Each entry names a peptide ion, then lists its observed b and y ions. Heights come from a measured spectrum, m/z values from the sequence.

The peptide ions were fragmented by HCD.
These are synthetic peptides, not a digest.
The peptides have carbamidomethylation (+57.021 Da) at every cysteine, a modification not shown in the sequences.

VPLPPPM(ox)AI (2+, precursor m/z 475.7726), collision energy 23
132.102/0.494 <y1>
197.128/0.133 <b2>
203.139/0.675 <y2>
310.213/0.145 <b3>
350.174/0.048 <y3>
407.265/0.084 <b4>
447.227/0.108 <y4>
504.318/0.241 <b5>
544.280/0.096 <y5>
601.371/0.048 <b6>
641.333/0.277 <y6>
748.406/1.000 <b7>
754.417/0.048 <y7>
819.443/0.928 <b8>

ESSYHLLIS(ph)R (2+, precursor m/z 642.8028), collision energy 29
175.119/0.200 <y1>
217.082/0.220 <b2>
304.114/0.590 <b3>
342.117/0.130 <y2>
467.177/0.190 <b4>
604.236/1.000 <b5>
717.320/0.920 <b6>
830.404/0.380 <b7>
943.488/0.090 <b8>

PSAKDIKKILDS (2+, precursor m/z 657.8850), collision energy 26
106.050/0.010 <y1>
185.092/0.040 <b2>
221.077/0.040 <y2>
256.129/0.070 <b3>
334.161/0.060 <y3>
384.224/0.090 <b4>
434.766/0.020 <b8++>
447.245/0.030 <y4>
491.308/0.150 <b9++>
499.251/0.080 <b5>
530.324/0.020 <y9++>
547.850/0.670 <b10++>
565.843/0.130 <y10++>
575.340/0.070 <y5>
605.364/1.000 <b11++>
609.359/0.140 <y11++>
612.335/0.070 <b6>
703.435/0.050 <y6>
740.430/0.060 <b7>
816.519/0.070 <y7>
868.525/0.050 <b8>
931.546/0.100 <y8>
981.609/0.090 <b9>
1059.641/0.030 <y9>
1094.693/0.020 <b10>
1130.678/0.030 <y10>

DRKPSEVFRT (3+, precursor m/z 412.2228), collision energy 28
249.145/0.133 <b4++>
272.135/0.133 <b2>
276.167/0.067 <y2>
292.661/0.067 <b5++>
357.182/0.200 <b6++>
400.230/0.467 <b3>
406.717/0.133 <b7++>
418.219/0.133 <y7++>
423.235/1.000 <y3>
522.303/0.867 <y4>
651.346/0.333 <y5>
713.358/0.133 <b6>
738.378/0.200 <y6>

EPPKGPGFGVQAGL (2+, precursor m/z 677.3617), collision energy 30
132.102/0.660 <y1>
189.123/1.000 <y2>
227.103/0.170 <b2>
260.160/0.470 <y3>
388.219/0.280 <y4>
452.250/0.040 <b4>
483.756/0.050 <b10++>
509.272/0.050 <b5>
544.309/0.040 <y6>
547.785/0.090 <b11++>
564.314/0.220 <y12++>
612.840/0.230 <y13++>
748.399/0.100 <y8>
810.414/0.050 <b8>
845.452/0.150 <y9>
867.436/0.050 <b9>
902.473/0.130 <y10>
966.504/0.230 <b10>
1094.563/0.130 <b11>
1127.621/0.480 <y12>

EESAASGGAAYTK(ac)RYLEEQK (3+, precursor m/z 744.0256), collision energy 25
147.113/0.020 <y1>
259.092/0.090 <b2>
275.171/0.020 <y2>
346.124/0.020 <b3>
417.162/0.020 <b4>
488.199/0.010 <b5>
533.257/0.010 <y4>
618.833/0.020 <y9++>
700.364/0.030 <y10++>
735.883/0.070 <y11++>
771.402/0.040 <y12++>
799.912/0.110 <y13++>
828.423/0.480 <y14++>
871.939/1.000 <y15++>
907.458/0.660 <y16++>
942.976/0.180 <y17++>
986.492/0.460 <y18++>
1051.013/0.010 <y19++>

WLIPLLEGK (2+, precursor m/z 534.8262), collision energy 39
147.113/0.040 <y1>
204.134/0.250 <y2>
300.171/0.610 <b2>
328.703/0.070 <y6++>
333.177/0.290 <y3>
413.255/0.030 <b3>
446.261/0.380 <y4>
559.345/0.120 <y5>
623.392/0.020 <b5>
656.398/1.000 <y6>
769.482/0.270 <y7>
882.566/0.060 <y8>